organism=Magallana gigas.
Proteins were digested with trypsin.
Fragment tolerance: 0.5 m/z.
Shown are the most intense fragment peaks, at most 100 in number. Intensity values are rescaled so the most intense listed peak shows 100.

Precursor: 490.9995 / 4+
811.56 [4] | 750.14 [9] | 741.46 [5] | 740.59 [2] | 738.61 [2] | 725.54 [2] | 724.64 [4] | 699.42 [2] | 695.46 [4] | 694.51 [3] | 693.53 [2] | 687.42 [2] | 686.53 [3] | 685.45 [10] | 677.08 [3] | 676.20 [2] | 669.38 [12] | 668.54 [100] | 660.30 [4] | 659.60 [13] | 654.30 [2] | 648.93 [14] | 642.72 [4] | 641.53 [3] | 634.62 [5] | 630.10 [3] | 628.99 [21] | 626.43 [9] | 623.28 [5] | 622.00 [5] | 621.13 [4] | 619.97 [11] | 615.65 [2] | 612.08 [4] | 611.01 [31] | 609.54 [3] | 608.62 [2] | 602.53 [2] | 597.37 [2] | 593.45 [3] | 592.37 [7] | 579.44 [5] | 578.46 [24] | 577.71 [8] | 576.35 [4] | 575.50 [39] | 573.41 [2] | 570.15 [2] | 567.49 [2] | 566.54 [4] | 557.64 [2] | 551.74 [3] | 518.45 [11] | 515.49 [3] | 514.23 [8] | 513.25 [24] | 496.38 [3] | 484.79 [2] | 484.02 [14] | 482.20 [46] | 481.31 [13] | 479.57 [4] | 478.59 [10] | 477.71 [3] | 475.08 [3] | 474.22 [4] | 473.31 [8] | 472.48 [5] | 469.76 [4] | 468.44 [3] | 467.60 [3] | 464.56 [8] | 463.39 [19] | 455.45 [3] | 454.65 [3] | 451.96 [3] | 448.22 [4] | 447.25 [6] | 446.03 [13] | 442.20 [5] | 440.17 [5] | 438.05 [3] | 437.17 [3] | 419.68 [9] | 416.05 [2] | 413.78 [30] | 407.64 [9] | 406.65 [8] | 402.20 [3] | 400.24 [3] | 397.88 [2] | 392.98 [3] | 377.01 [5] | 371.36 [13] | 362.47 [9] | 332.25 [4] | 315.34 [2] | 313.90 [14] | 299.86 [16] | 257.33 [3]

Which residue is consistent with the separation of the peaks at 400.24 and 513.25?
Difference 113.01, in line with leucine or isoleucine (L/I) (residue mass 113.08).

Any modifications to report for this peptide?
No, none to report.

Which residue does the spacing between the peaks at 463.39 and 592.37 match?
The gap comes to 128.98. The residue that fits is glutamate (E), residue mass 129.04.

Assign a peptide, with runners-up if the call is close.
QRDILDANSKDIEMANK
Est. probability: 99%

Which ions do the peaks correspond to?
ion	m/z
y12²⁺	668.54
y10²⁺	575.50
y11²⁺	611.01
b4	513.25
b11²⁺	628.99
y4	463.39
b5²⁺	313.90
b6²⁺	371.36
y9²⁺	518.45
b11-H2O²⁺	619.97
b12²⁺	685.45
y11³⁺	407.64
b11³⁺	419.68
b13²⁺	750.14
b5	626.43
y4 13C	464.56
b4 13C	514.23
y5	592.37
y3	332.25
b3	400.24
y5 13C	593.45

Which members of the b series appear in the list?
b3, b4, b5, b6, b11, b12 and b13.

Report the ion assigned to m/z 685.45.
What appears at m/z 685.45 is b12²⁺, namely the first 12 residues (QRDILDANSKDI), charge 2+.